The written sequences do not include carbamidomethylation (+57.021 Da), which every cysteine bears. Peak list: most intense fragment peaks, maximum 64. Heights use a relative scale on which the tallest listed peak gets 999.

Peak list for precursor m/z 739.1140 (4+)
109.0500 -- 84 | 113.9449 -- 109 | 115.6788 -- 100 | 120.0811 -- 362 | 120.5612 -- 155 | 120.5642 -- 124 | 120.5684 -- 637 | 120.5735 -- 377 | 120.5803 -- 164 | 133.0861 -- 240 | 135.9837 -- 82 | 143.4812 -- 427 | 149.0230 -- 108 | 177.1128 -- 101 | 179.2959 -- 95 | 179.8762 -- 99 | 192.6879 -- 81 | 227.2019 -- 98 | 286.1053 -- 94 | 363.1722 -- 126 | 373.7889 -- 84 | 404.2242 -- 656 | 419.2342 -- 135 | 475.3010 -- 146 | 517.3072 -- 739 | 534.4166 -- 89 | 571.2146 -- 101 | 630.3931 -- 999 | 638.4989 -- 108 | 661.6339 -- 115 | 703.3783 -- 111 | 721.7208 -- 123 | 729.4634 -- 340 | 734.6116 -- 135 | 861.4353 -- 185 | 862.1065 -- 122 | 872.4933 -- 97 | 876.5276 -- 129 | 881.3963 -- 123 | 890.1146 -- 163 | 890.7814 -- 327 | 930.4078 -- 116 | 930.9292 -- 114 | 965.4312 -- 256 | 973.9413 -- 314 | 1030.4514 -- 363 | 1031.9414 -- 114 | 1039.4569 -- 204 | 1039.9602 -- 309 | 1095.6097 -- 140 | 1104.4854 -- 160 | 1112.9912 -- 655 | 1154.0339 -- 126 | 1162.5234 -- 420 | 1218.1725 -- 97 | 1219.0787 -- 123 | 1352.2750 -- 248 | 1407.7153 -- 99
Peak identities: y3 +TQR = 404.2242, y4 +L = 517.3072, y5 +I = 630.3931, y6 +V = 729.4634, y7 +F = 876.5276, y24^3+ = 890.1146, b2 +(+42.01)-NE = 286.1053, b18^2+ = 973.9413, b19^2+ +M = 1039.4569, b20^2+ +F = 1112.9912, b21^2+ +V = 1162.5234, b22^2+ +I = 1219.0787, b18-NH3^2+ = 965.4312, b19-H2O^2+ = 1030.4514, b20-NH3^2+ = 1104.4854, prec-H2O^4+ = 734.6116, imm(F) = 120.0811, b19^2+ isotope = 1039.9602
Sequence: (+42.01)-NESGEDHSVDVELVHAVSMFVILTQR - very low, 35%; else something unlisted - moderate, 65%
Measured neutral mass: 2952.427 Da

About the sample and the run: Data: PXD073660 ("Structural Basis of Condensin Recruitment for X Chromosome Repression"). Species of origin: Caenorhabditis elegans. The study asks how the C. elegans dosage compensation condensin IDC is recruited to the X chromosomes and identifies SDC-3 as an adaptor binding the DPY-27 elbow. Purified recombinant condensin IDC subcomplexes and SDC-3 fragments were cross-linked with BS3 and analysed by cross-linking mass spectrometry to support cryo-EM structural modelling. Sample details: treatment: BS3 cross-linking; dose: 0.5 mM BS3; extract: in-gel trypsin digest of cross-linked bands. The proteins had been digested by trypsin. The mass spectrometer used for acquisition was Orbitrap Ascend.